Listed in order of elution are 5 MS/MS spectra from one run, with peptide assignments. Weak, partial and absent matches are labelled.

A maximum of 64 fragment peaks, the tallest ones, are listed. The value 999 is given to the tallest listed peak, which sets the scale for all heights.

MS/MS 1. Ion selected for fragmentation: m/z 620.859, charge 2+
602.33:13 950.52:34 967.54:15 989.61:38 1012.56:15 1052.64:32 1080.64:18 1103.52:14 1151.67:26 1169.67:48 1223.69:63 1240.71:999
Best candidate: RVRELQGQIAA
Assignment confidence: 85%
Backbone bonds with an ion: 3 of 10
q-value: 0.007
Marked peaks: 1240.71 prec, 950.52 b8-NH3, 1052.64 a9, 1151.67 b10, 1080.64 b9, 967.54 b8

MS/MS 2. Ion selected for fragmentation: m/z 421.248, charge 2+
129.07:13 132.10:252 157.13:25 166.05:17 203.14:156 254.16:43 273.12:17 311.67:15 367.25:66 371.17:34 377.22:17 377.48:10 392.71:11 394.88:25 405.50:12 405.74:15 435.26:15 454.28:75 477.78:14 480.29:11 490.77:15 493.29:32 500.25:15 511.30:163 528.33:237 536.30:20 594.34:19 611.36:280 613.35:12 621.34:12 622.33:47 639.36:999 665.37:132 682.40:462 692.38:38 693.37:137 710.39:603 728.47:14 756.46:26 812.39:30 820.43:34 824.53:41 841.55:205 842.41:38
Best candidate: RPLSGQAL
Assignment confidence: 95%
Backbone bonds with an ion: 6 of 7
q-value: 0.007
Marked peaks: 639.36 b6, 710.39 b7, 682.40 a7, 611.36 a6, 132.10 y1, 511.30 b5, 203.14 y2, 693.37 b7-NH3, 454.28 b4, 367.25 b3, 622.33 b6-NH3, 254.16 b2, 692.38 b7-H2O, 493.29 b5-H2O, 273.12 int SGQ, 311.67 b6-NH3 2+, 621.34 b6-H2O

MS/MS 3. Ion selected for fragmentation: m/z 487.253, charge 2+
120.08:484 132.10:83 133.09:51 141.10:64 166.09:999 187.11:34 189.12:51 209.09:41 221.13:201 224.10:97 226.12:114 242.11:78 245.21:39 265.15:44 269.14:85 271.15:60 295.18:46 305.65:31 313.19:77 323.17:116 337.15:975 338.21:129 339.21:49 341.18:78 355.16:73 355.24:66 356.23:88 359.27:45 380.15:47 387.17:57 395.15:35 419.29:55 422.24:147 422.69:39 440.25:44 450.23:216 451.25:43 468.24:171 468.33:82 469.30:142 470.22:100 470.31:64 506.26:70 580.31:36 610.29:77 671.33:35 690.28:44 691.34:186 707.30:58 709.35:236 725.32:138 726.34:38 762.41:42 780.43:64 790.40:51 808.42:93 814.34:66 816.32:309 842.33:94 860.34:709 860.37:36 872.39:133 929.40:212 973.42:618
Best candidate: EPQLPGSVF
Assignment confidence: 85%
Backbone bonds with an ion: 4 of 8
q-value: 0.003
Marked peaks: 166.09 y1, 337.15 b3-H2O, 709.35 b7, 450.23 b4-H2O, 691.34 b7-H2O, 468.24 b4, 224.10 int PGS-H2O, 808.42 b8, 242.11 int PGS, 341.18 int PGSV, 355.16 b3, 506.26 y5, 780.43 a8, 440.25 a4, 265.15 y2, 209.09 b2-H2O, 580.31 int PQLPGS

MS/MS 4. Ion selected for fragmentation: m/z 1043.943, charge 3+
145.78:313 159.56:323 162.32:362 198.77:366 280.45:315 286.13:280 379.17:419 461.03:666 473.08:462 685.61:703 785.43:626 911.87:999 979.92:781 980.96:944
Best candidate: unknown

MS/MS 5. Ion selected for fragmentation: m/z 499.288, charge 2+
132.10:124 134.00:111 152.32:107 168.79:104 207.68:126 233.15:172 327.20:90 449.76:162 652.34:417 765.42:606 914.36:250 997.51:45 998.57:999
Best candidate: not identified

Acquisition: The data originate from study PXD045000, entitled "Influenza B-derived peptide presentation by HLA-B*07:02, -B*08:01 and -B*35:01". Sampled organism(s): Homo sapiens. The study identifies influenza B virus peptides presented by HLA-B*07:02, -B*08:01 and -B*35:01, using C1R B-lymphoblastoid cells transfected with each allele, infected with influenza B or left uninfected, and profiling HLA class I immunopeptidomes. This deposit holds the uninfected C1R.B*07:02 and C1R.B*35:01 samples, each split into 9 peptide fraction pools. Sample conditions: strain: C1R.B*07:02; material: B-lymphoblastoid cells; genotype: transfected with HLA-B*07:02; treatment: uninfected; extract: HLA class I peptides immunopurified with W6/32 antibody; fraction: pool 1. The spectra come from peptides that were not subjected to protease digestion. Instrument used: Q Exactive.